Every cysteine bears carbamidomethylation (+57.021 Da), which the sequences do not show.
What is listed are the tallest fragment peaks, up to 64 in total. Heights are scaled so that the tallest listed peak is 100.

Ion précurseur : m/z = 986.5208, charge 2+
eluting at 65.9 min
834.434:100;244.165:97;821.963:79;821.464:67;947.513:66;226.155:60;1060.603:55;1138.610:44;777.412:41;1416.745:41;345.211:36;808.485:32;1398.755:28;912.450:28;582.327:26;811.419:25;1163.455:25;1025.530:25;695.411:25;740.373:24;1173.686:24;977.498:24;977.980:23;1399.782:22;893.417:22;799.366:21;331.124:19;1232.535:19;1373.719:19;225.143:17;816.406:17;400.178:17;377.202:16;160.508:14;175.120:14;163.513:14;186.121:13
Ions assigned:
244.165: y2 +PK
345.211: y3 +T
777.412: y7
834.434: y8 +G
947.513: y9 +L
1060.603: y10 +L
1173.686: y11 +L
821.464: y15++
331.124: b3 +SQD
1025.530: b9
1138.610: b10 +L
226.155: y2-H2O
1398.755: y13-H2O
582.327: int PKDQL
695.411: int PKDQLL
821.963: y15++ isotope
First choice: SQDPKDQLLLGPTYATPK (prob. 0.99)
Molecular formula: C88H142N22O29; Precursor error: -2.2 ppm; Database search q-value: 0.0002; Taxon: Homo sapiens; Observed mass: 1971.027 Da; Termini: one end was not made by the enzyme

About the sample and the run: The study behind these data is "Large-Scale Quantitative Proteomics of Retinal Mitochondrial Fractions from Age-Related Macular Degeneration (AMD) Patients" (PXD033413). Material from Homo sapiens was analysed. Experimental condition: material: retinal pigment epithelium, organelle-enriched fraction; clinical group: early AMD (Minnesota Grading System stage 2). The digesting enzyme was trypsin. Instrument for these spectra: Orbitrap Fusion Lumos.